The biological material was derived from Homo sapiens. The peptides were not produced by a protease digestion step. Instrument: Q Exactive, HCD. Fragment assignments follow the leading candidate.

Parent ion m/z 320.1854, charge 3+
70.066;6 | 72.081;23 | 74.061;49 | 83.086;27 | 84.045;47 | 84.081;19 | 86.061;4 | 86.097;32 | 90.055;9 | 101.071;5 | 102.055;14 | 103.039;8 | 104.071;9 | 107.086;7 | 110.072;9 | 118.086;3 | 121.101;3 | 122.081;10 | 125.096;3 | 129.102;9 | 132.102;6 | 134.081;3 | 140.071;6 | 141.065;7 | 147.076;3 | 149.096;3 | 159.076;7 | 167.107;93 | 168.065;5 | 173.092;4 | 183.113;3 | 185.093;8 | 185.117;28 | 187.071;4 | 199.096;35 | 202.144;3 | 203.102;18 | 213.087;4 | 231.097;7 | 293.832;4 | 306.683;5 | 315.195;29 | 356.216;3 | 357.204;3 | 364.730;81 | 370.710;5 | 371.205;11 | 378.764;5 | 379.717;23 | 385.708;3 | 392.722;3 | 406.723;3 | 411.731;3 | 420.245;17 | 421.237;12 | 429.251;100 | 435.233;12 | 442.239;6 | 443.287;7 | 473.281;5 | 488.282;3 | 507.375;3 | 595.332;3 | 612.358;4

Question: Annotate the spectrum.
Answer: {"y7(2+)": 429.25, "y6(2+)": 364.73, "a1": 74.06, "immonium E-H2O": 84.05, "y5(2+)": 315.20, "immonium V": 72.08, "a2": 203.10, "y7-H2O(2+)": 420.25, "immonium E": 102.06, "b7(2+)": 421.24, "b2": 231.10, "immonium Q": 101.07, "y5-NH3(2+)": 306.68, "y4": 473.28, "b2-H2O": 213.09, "y5-NH3": 612.36, "y6-NH3(2+)": 356.22, "y1": 118.09, "b6(2+)": 357.20}

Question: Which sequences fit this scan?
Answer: TEVRARQV, probability 99%